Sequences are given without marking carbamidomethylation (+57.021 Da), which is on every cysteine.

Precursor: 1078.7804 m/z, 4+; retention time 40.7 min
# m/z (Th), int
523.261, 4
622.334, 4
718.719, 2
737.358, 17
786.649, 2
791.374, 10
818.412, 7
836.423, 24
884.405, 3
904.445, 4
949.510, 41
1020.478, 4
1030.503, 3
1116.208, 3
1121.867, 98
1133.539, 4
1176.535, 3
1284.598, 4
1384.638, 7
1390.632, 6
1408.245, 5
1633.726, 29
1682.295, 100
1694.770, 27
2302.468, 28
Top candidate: none found
Precursor neutral mass: 4311.092 Da

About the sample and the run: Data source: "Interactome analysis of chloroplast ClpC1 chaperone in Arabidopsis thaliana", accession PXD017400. Sample species: Arabidopsis thaliana. In vivo substrate trapping of the chloroplast chaperone CLPC1 in Arabidopsis thaliana. Rosette leaf extracts from plants expressing STREPII-tagged CLPC1 wild type or a Walker B trap mutant were affinity purified and analysed by gel-slice LC-MS/MS to find enriched interactors. The sample: material: rosette leaf, StrepTactin affinity eluate. Proteins were cut into peptides with trypsin. Which instrument? Q Exactive.